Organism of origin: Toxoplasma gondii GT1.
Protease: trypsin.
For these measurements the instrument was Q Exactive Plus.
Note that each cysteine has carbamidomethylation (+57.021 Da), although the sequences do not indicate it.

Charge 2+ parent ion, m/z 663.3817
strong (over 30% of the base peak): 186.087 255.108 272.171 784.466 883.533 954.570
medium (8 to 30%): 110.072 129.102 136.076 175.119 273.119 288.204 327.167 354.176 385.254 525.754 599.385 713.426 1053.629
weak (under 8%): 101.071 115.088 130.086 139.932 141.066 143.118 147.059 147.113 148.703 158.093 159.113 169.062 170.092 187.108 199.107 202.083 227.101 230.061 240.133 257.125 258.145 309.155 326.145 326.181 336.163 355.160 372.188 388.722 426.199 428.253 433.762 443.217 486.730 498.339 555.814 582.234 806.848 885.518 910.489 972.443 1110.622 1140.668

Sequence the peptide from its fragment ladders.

A neutral mass of 1324.749 Da follows from the precursor at m/z 663.3817 with charge 2+.

Reading from the C-terminal end, the y series starts at water plus a proton (19.018):
y1 175.119: +156.101 = R
y2 272.171: +97.052 = P
y3 385.254: +113.083 = L/I
y4 498.339: +113.085 = L/I
y5 599.385: +101.046 = T
y6 713.426: +114.041 = N
y7 784.466: +71.040 = A
y8 883.533: +99.067 = V
y9 954.570: +71.037 = A
y10 1053.629: +99.059 = V
y11 1140.668: +87.039 = S
What remains between the final y ion and the whole peptide (MH+)? 185.09 = a gap that could be A + N, or G + Q

b ions, from the N-terminus, starting at a proton (1.007):
b2 186.087: +185.080 = a gap that could be A + N, or G + Q
b3 273.119: +87.032 = S
b4 372.188: +99.069 = V

These steps get as far as <gap 185.080>SVAVANTLLPR, leaving the gaps open. L is written for L/I.

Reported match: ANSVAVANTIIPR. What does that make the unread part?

185.080: AN, 185.080 by calculation
Whole peptide: calculated 1324.746 Da, measured 1324.749.

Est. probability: 99%
Annotation: 158.093 (a2); 159.113 (SV-CO internal); 169.062 (b2-NH3); 175.119 (y1); 186.087 (b2); 187.108 (SV internal); 202.083 (NS internal); 240.133 (SVA-H2O internal); 255.108 (b3-H2O); 258.145 (SVA internal); 272.171 (y2); 273.119 (b3); 354.176 (b4-H2O); 355.160 (b4-NH3); 372.188 (b4); 385.254 (y3); 426.199 (b5-NH3); 498.339 (y4); 599.385 (y5); 713.426 (y6); 784.466 (y7); 883.533 (y8); 954.570 (y9); 1053.629 (y10); 1140.668 (y11)